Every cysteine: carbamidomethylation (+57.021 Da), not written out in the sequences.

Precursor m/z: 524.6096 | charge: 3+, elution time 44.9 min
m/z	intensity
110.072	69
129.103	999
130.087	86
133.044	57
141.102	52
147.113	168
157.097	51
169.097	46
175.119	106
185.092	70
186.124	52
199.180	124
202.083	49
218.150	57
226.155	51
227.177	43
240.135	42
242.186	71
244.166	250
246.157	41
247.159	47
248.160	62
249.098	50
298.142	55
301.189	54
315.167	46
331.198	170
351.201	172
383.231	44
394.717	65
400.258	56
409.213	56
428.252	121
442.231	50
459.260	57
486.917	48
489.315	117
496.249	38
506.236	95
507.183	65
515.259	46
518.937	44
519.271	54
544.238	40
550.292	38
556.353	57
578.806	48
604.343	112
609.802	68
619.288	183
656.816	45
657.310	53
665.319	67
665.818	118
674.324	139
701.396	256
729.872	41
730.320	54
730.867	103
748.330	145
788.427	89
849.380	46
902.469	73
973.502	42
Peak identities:
ion	m/z
y1	175.119
b2	242.186
y6^2	351.201
y7^2	394.717
y13^3	486.917
y4	489.315
precursor-NH3^3	518.937
precursor-NH3^3 isotope	519.271
y5	604.343
y12-H2O^2	656.816
y12-NH3^2	657.310
y12^2	665.818
y6	701.396
y13^2	729.872
y7	788.427
y8	902.469
y9	973.502
Best hit: LKDNQANSPDSVKR - confident, 99%
Theoretical neutral mass: 1570.8063 Da; Precursor mass error: +0.4 ppm; Cleavages seen: 9 of 13; Observed mass: 1570.807 Da

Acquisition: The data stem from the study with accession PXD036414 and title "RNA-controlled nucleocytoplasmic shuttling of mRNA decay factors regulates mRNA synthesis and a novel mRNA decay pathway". Sample from Saccharomyces cerevisiae. FLAG-tagged Xrn1 interactome affinity purified from yeast, separated by SDS-PAGE, in-gel trypsin digestion, LC-MS/MS on Q Exactive. Recorded for this sample: treatment: anti-FLAG pull-down (bait Xrn1-FLAG); extract: SDS-PAGE in-gel tryptic digest. Cleaved with trypsin. The instrument in this experiment was Q Exactive; ions were fragmented by HCD.